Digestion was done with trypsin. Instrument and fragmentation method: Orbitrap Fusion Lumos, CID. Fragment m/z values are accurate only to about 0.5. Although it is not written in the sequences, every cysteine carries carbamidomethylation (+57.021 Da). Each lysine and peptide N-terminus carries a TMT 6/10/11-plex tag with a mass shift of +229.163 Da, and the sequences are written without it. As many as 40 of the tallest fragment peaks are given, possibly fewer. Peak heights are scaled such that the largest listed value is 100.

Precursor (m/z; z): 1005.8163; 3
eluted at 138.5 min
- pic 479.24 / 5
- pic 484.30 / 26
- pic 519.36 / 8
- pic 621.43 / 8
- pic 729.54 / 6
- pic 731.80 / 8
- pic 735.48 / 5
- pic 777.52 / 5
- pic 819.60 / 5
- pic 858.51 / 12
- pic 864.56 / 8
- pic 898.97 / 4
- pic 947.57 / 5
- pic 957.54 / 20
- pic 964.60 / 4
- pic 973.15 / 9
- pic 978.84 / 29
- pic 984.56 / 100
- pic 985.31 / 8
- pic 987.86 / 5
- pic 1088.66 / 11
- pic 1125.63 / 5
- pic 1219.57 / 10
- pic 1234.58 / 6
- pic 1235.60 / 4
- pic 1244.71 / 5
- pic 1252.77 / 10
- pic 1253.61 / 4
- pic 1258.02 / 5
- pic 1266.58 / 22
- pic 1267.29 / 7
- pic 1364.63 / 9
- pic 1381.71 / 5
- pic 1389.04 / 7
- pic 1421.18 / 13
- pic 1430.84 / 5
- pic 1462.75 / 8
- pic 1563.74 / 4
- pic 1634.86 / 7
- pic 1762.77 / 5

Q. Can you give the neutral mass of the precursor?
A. 3014.427 Da. Working: subtract the proton mass 1.00728 from the m/z, then multiply by 3.

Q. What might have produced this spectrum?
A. SAMPIEVMMNETAQQNM(ox)ENHPVIR
Conf.: 0.99

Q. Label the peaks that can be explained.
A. 484.30 = y4 | 519.36 = b3 | 621.43 = y5 | 729.54 = b5 | 731.80 = b11^2 | 735.48 = y6 | 777.52 = y13^2 | 858.51 = b6 | 864.56 = y7 | 898.97 = y15^2 | 957.54 = b7 | 964.60 = y16^2 | 1088.66 = b8 | 1125.63 = y9 | 1219.57 = b9 | 1266.58 = b20^2 | 1364.63 = b22^2 | 1381.71 = y11 | 1421.18 = b23^2 | 1462.75 = b11 | 1563.74 = b12 | 1634.86 = b13 | 1762.77 = b14

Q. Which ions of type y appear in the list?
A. y4, y5, y6, y7, y9, y11, y13, y15 and y16.

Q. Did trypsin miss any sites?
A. It has none.

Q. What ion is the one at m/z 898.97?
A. For m/z 898.97, the assignment is y15^2: the last 15 residues (NETAQQNMENHPVIR), charge 2+.

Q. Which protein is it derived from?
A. Cleavage stimulation factor subunit 1 (CSTF1, Q05048), residues 144 to 167.